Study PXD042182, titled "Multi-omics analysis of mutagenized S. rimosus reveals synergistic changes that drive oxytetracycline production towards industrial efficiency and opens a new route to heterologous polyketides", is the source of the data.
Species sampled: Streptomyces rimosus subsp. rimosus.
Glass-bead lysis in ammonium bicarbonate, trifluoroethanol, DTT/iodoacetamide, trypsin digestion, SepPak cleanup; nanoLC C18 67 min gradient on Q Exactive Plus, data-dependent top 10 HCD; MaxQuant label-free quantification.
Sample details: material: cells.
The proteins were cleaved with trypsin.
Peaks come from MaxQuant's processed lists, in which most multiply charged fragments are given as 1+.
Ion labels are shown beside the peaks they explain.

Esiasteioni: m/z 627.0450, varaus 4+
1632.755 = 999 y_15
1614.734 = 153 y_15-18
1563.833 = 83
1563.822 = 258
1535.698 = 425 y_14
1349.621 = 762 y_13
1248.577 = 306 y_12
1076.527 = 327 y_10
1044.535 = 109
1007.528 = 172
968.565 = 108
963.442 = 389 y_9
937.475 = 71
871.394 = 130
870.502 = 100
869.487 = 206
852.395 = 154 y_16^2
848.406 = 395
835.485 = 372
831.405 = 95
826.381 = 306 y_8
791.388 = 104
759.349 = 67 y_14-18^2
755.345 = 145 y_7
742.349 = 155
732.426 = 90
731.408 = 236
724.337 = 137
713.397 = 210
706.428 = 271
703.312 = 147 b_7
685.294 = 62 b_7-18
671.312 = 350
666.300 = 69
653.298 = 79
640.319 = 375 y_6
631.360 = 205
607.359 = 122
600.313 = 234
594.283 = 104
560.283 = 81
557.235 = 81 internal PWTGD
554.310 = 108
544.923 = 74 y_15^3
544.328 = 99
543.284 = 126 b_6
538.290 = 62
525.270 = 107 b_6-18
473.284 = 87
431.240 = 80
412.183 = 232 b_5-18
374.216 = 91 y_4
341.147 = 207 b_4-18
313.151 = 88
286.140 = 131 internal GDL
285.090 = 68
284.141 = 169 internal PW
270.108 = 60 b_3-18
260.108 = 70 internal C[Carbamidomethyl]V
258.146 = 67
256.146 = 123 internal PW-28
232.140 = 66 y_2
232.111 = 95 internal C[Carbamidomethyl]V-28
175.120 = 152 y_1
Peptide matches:
#1 ETGAALC[Carbamidomethyl]VAPWTGDLHADHEAAGR: very strong, 99%
Monoisotopic mass: 2504.1503 Da | Bonds covered: 15 of 23 | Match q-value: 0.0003 | Organism: Streptomyces rimosus | Neutral mass: 2504.151 Da | Stretches of unproven order: E1-L6, G13-D14, H19-E20